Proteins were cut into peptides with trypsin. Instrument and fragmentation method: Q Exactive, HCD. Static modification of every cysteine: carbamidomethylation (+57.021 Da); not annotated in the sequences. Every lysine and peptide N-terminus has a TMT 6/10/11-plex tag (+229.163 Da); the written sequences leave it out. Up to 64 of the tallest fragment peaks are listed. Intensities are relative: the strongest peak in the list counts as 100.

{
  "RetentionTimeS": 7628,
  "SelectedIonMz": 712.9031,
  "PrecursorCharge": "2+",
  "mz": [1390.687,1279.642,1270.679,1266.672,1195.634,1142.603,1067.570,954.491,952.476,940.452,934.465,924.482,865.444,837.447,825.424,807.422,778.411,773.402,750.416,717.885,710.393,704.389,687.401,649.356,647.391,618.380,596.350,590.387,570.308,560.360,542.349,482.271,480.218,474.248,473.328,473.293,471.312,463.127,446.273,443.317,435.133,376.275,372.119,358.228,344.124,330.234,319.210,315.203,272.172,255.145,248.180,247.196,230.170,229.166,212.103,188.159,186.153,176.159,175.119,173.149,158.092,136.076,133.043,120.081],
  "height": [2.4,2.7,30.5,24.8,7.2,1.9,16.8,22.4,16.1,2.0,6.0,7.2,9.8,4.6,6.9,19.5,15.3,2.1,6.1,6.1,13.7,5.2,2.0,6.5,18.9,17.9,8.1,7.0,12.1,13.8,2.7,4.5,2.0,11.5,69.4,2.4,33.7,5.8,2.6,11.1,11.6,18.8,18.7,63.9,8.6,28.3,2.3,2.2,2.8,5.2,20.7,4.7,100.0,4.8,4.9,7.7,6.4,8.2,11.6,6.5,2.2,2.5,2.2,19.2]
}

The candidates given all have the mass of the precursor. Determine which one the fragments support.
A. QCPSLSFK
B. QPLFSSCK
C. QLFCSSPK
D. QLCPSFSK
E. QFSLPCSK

Selected: C, QLFCSSPK. Totals of matched b and y ions: 3 for A, 3 for B, 13 for C, 5 for D and 3 for E.

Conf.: 99%
Ions assigned: 120.081 imm. F, 133.043 imm. C(cam), 230.170 tag ion, 330.234 a1, 358.228 b1, 376.275 y1, 443.317 a2, 471.312 b2, 473.328 y2, 542.349 y3-H2O, 560.360 y3, 590.387 a3, 618.380 b3, 647.391 y4, 704.389 prec-NH3 2+, 750.416 a4, 778.411 b4, 807.422 y5, 837.447 a5, 865.444 b5, 924.482 a6, 934.465 b6-H2O, 952.476 b6, 954.491 y6, 1067.570 y7